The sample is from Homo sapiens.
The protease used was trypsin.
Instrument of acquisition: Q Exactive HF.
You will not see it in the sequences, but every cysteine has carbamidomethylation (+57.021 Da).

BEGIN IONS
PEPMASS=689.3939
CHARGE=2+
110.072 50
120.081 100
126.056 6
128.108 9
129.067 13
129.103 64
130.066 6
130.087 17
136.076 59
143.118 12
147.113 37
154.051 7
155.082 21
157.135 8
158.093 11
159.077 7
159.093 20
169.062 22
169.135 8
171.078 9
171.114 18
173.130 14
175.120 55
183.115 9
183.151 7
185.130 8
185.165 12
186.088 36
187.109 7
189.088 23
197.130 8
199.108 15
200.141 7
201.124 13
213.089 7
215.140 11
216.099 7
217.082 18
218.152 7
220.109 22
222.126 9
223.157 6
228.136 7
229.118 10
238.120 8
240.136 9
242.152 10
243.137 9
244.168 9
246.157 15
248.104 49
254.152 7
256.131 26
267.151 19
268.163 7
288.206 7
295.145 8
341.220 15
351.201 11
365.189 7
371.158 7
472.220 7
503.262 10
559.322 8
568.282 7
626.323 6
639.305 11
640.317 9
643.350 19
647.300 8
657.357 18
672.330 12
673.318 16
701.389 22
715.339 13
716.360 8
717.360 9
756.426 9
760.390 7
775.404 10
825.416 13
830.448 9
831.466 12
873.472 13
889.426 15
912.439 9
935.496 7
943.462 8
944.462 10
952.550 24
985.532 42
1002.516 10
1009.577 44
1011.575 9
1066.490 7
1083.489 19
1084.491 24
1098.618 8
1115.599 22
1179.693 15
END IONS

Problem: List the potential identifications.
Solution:
1. TPGIGPVLPLEER	very strong, 99%

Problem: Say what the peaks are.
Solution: 175.120 y1; 1009.577 y9; 256.131 b3; 952.550 y8; 643.350 y5; 171.114 a2; 199.108 b2; 1179.693 y11; 351.201 b4-H2O; 158.093 y1-NH3; 756.426 y6; 238.120 b3-H2O; 228.136 a3; 626.323 y5-NH3